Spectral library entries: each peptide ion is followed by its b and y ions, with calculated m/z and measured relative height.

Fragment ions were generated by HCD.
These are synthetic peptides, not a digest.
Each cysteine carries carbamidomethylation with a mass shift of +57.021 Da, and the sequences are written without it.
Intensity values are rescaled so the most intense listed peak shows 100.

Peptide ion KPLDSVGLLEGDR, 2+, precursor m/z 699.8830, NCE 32
* 175.119 42.9 "y1"
* 226.155 30.3 "b2"
* 290.146 1.3 "y2"
* 339.239 21.0 "b3"
* 347.167 34.7 "y3"
* 454.266 24.1 "b4"
* 476.210 13.9 "y4"
* 541.298 6.5 "b5"
* 587.309 1.1 "y11^2+"
* 589.294 20.0 "y5"
* 635.836 49.3 "y12^2+"
* 640.366 14.3 "b6"
* 697.388 3.6 "b7"
* 702.378 13.3 "y6"
* 759.400 90.0 "y7"
* 810.472 7.0 "b8"
* 858.468 27.1 "y8"
* 923.556 3.8 "b9"
* 945.500 74.5 "y9"
* 1052.599 5.8 "b10"
* 1060.527 85.3 "y10"
* 1173.611 62.8 "y11"
* 1224.647 6.1 "b12"
* 1270.664 100.0 "y12"

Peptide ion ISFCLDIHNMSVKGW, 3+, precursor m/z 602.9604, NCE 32
* 201.123 63.9 "b2"
* 205.097 16.2 "y1"
* 262.119 44.9 "y2"
* 390.214 100.0 "y3"
* 479.732 26.1 "y8^2+"
* 489.282 24.8 "y4"
* 508.222 5.3 "b4"
* 536.274 13.1 "y9^2+"
* 576.314 22.8 "y5"
* 593.787 21.0 "y10^2+"
* 650.329 35.9 "y11^2+"
* 707.354 20.5 "y6"
* 730.345 52.3 "y12^2+"
* 736.333 13.5 "b6"
* 803.879 26.8 "y13^2+"
* 821.397 36.3 "y7"
* 847.395 45.8 "y14^2+"
* 958.456 46.7 "y8"
* 1071.540 22.7 "y9"
* 1186.567 21.8 "y10"
* 1299.651 11.2 "y11"

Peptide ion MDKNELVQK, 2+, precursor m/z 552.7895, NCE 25
* 147.113 30.6 "y1"
* 247.075 14.7 "b2"
* 275.171 28.8 "y2"
* 366.173 1.3 "b6^2+"
* 374.240 15.7 "y3"
* 375.170 9.2 "b3"
* 415.707 1.9 "b7^2+"
* 429.756 100.0 "y7^2+"
* 479.737 4.0 "b8^2+"
* 487.269 51.5 "y8^2+"
* 487.324 13.1 "y4"
* 489.213 7.6 "b4"
* 616.366 11.7 "y5"
* 618.255 9.5 "b5"
* 730.409 38.8 "y6"
* 731.339 10.8 "b6"
* 830.408 21.6 "b7"
* 858.504 14.6 "y7"
* 958.466 12.4 "b8"
* 973.531 16.1 "y8"

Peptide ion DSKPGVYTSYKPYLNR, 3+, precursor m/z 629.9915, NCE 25
* 175.119 1.6 "y1"
* 203.066 1.2 "b2"
* 331.161 4.1 "b3"
* 331.685 5.1 "y5^2+"
* 395.732 1.7 "y6^2+"
* 402.246 0.9 "y3"
* 424.711 1.1 "b8^2+"
* 477.264 1.0 "y7^2+"
* 520.780 1.0 "y8^2+"
* 565.309 1.0 "y4"
* 571.304 1.1 "y9^2+"
* 584.304 1.6 "b6"
* 613.806 1.1 "b11^2+"
* 652.835 3.9 "y10^2+"
* 662.362 25.3 "y5"
* 702.370 0.7 "y11^2+"
* 730.880 4.3 "y12^2+"
* 747.367 1.2 "b7"
* 779.407 100.0 "y13^2+"
* 790.457 1.7 "y6"
* 843.454 1.8 "y14^2+"
* 935.447 1.5 "b9"
* 953.520 0.8 "y7"
* 1040.552 2.3 "y8"
* 1098.510 2.8 "b10"

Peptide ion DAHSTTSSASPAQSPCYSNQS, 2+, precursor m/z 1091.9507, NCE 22
* 234.108 10.2 "y2"
* 324.130 2.3 "b3"
* 348.151 12.2 "y3"
* 411.162 3.1 "b4"
* 435.183 15.5 "y4"
* 512.210 3.7 "b5"
* 598.247 10.4 "y5"
* 613.258 7.8 "b6"
* 700.290 8.9 "b7"
* 787.322 6.0 "b8"
* 855.330 94.9 "y7"
* 858.359 27.6 "b9"
* 874.863 2.6 "b17^2+"
* 918.379 2.4 "b18^2+"
* 942.362 62.3 "y8"
* 945.391 100.0 "b10"
* 975.400 7.7 "b19^2+"
* 1039.429 51.0 "b20^2+"
* 1070.421 11.6 "y9"
* 1113.481 19.0 "b12"
* 1141.458 3.7 "y10"
* 1238.511 54.8 "y11"
* 1241.539 46.2 "b13"
* 1325.543 10.7 "y12"
* 1328.571 39.0 "b14"
* 1396.580 3.0 "y13"

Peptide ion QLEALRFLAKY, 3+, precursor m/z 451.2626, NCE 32
* 182.081 100.0 "y1"
* 242.150 3.4 "b2"
* 310.176 48.3 "y2"
* 371.193 1.1 "b3"
* 381.213 23.8 "y3"
* 399.237 17.4 "y6^2+"
* 455.779 27.0 "y7^2+"
* 491.298 49.1 "y8^2+"
* 494.297 5.8 "y4"
* 521.806 14.2 "b9^2+"
* 555.819 48.3 "y9^2+"
* 585.853 38.9 "b10^2+"
* 612.361 6.3 "y10^2+"
* 641.366 5.5 "y5"
* 711.415 1.6 "b6"
* 797.467 5.4 "y6"
* 910.551 3.8 "y7"
* 981.588 6.3 "y8"
* 1042.604 5.4 "b9"

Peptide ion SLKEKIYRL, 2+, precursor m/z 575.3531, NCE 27
* 201.123 8.9 "b2"
* 288.203 4.0 "y2"
* 329.218 7.8 "b3"
* 451.266 17.4 "y3"
* 458.261 20.9 "b4"
* 475.295 100.0 "y7^2+"
* 509.806 22.9 "b8^2+"
* 531.837 14.2 "y8^2+"
* 564.350 26.5 "y4"
* 692.445 53.0 "y5"
* 699.440 4.4 "b6"
* 821.488 80.0 "y6"
* 949.583 34.9 "y7"

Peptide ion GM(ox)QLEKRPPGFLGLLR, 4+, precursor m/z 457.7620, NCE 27
* 144.605 0.2 "y2^2+"
* 175.119 4.4 "y1"
* 201.147 1.5 "y3^2+"
* 205.064 3.7 "b2"
* 229.658 1.6 "y4^2+"
* 286.200 4.7 "y5^2+"
* 288.203 16.9 "y2"
* 333.123 5.4 "b3"
* 359.734 0.2 "y6^2+"
* 370.862 0.4 "b10^3+"
* 401.287 10.0 "y3"
* 419.885 0.5 "b11^3+"
* 430.226 0.1 "b7^2+"
* 446.207 3.4 "b4"
* 458.309 100.0 "y4"
* 461.614 0.2 "y12^3+"
* 476.587 0.1 "b13^3+"
* 478.753 0.1 "b8^2+"
* 485.298 0.2 "y9^2+"
* 499.308 0.6 "y13^3+"
* 541.995 2.3 "y14^3+"
* 555.790 23.8 "b10^2+"
* 563.348 0.5 "y10^2+"
* 571.393 9.5 "y5"
* 575.249 2.1 "b5"
* 591.006 1.2 "y15^3+"
* 627.396 0.7 "y11^2+"
* 629.324 71.8 "b11^2+"
* 685.866 4.2 "b12^2+"
* 691.917 0.5 "y12^2+"
* 714.377 8.1 "b13^2+"
* 718.461 0.2 "y6"
* 748.459 0.3 "y13^2+"
* 770.919 0.5 "b14^2+"
* 775.482 0.2 "y7"
* 859.445 0.4 "b7"

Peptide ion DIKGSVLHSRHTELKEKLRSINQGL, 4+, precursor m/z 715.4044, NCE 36
* 132.102 100.0 "y1"
* 189.123 84.7 "y2"
* 229.118 23.4 "b2"
* 317.182 12.0 "y3"
* 357.213 13.8 "b3"
* 414.235 10.1 "b4"
* 431.225 10.6 "y4"
* 501.267 6.8 "b5"
* 547.309 8.2 "b10^2+"
* 567.985 6.4 "b15^3+"
* 579.336 7.7 "y10^2+"
* 653.697 10.2 "b17^3+"
* 666.363 8.6 "b12^2+"
* 691.392 11.0 "b18^3+"
* 716.066 13.5 "y18^3+"
* 730.884 28.2 "b13^2+"
* 772.436 88.6 "b20^3+"
* 787.426 37.1 "b14^2+"
* 787.442 37.1 "y7"
* 810.131 21.8 "b21^3+"
* 815.794 24.5 "y21^3+"
* 834.802 49.4 "y22^3+"
* 848.145 19.1 "b22^3+"
* 850.478 11.7 "b8"
* 851.473 14.9 "b15^2+"
* 877.500 24.4 "y23^3+"
* 883.500 11.0 "y15^2+"
* 900.526 33.1 "y8"
* 915.995 10.8 "b16^2+"
* 1028.621 26.2 "y9"
* 1036.584 10.5 "b18^2+"
* 1073.596 13.3 "y18^2+"
* 1093.611 18.0 "b10"
* 1157.664 31.3 "y10"
* 1158.151 15.6 "b20^2+"

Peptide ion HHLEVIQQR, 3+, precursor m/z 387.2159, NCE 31
* 138.066 1.5 "b2^2+"
* 175.119 26.4 "y1"
* 194.608 0.9 "b3^2+"
* 259.130 17.3 "b4^2+"
* 272.664 4.8 "y4^2+"
* 275.125 50.8 "b2"
* 303.178 20.1 "y2"
* 308.664 4.8 "b5^2+"
* 388.209 15.3 "b3"
* 431.236 100.0 "y3"
* 517.252 50.2 "b4"
* 544.320 50.0 "y4"
* 616.320 38.5 "b5"
* 643.389 14.4 "y5"
* 729.404 2.5 "b6"
* 772.431 1.4 "y6"

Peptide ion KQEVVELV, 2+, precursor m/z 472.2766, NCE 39
* 118.086 100.0 "y1"
* 231.170 48.0 "y2"
* 257.161 20.9 "b2"
* 360.213 1.0 "y3"
* 386.203 25.2 "b3"
* 485.272 64.0 "b4"
* 584.340 51.7 "b5"
* 713.383 49.0 "b6"
* 826.467 6.5 "b7"

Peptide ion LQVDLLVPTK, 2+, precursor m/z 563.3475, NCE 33
* 147.113 10.3 "y1"
* 242.150 40.2 "b2"
* 248.160 4.8 "y2"
* 341.218 5.4 "b3"
* 345.213 100.0 "y3"
* 442.776 0.8 "y8^2+"
* 444.282 21.5 "y4"
* 456.245 4.1 "b4"
* 557.366 12.5 "y5"
* 569.329 5.6 "b5"
* 670.450 12.8 "y6"
* 682.413 3.7 "b6"
* 781.482 1.2 "b7"
* 785.477 48.0 "y7"
* 884.545 25.5 "y8"

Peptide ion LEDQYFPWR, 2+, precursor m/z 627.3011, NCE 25
* 175.119 8.2 "y1"
* 243.134 60.5 "b2"
* 358.161 16.7 "b3"
* 361.198 5.1 "y2"
* 384.695 0.2 "y5^2+"
* 448.724 1.9 "y6^2+"
* 458.251 100.0 "y3"
* 486.219 13.9 "b4"
* 506.238 5.2 "y7^2+"
* 570.759 2.8 "y8^2+"
* 605.319 65.1 "y4"
* 649.283 12.9 "b5"
* 768.383 53.9 "y5"
* 796.351 10.4 "b6"
* 893.404 0.7 "b7"
* 896.441 20.5 "y6"
* 1011.468 91.3 "y7"
* 1079.483 0.8 "b8"
* 1140.511 13.5 "y8"

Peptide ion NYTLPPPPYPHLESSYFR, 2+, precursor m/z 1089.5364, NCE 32
* 175.119 3.3 "y1"
* 278.114 38.5 "b2"
* 322.187 1.3 "y2"
* 379.161 20.6 "b3"
* 492.245 1.5 "b4"
* 568.280 7.7 "y9^2+"
* 572.283 2.4 "y4"
* 589.298 2.0 "b5"
* 649.812 1.5 "y10^2+"
* 659.315 6.8 "y5"
* 686.351 1.2 "b6"
* 698.338 8.4 "y11^2+"
* 746.865 100.0 "y12^2+"
* 788.357 3.0 "y6"
* 795.391 54.8 "y13^2+"
* 843.917 91.0 "y14^2+"
* 901.441 3.8 "y7"
* 1038.500 1.5 "y8"
* 1135.553 20.3 "y9"
* 1298.616 2.7 "y10"
* 1395.669 14.7 "y11"
* 1492.722 32.2 "y12"
* 1589.775 33.7 "y13"
* 1686.828 66.3 "y14"
* 1799.911 2.0 "y15"
* 1900.959 1.0 "y16"